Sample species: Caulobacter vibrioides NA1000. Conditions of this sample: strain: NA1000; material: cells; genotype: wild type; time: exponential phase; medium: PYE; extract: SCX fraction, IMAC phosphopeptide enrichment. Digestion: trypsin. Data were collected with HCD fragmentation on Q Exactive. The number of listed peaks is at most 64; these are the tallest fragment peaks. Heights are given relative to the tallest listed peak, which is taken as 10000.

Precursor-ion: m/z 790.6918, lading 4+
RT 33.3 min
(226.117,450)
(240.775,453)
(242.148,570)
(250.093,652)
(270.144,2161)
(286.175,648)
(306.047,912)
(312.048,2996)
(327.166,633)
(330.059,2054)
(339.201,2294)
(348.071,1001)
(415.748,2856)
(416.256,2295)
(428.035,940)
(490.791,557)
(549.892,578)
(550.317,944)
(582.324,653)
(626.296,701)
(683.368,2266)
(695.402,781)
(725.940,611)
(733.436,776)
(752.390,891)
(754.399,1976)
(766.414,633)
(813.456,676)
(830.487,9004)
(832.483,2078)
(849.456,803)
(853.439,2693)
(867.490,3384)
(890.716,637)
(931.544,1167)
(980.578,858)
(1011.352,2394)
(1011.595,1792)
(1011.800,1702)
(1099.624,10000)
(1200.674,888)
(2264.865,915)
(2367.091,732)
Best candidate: AITPQTAAILVEPIQGEGGLTPATPGFLAGLR
Confidence: 90%
PTMs: none
Calculated monoisotopic mass: 3158.7339 Da
Explained intensity: 62%
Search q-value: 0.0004
Protein match: Acetylornithine aminotransferase 1 (argD1, Q9AAL3)
Organism: Caulobacter vibrioides
Neutral mass: 3158.738 Da
Residues whose order the peaks leave open: A1-T3, P4-A7, V11-L20, P22-A23, G26-L28, A29-R32
Labelled peaks:
  416.256 y(4)
  733.436 y(7)
  830.487 y(8)
  415.748 y(8)²⁺
  931.544 y(9)
  1099.624 y(11)
  550.317 y(11)²⁺
  1200.674 y(12)
  286.175 b(3)
  683.368 b(7)
  754.399 b(8)
  867.490 b(9)
  980.578 b(10)
  813.456 y(8)-NH3
  226.117 internal-PQ
  242.148 internal-IQ
  270.144 internal-TPA
  327.166 internal-TPQ
  339.201 internal-PIQ
  582.324 internal-PQTAAI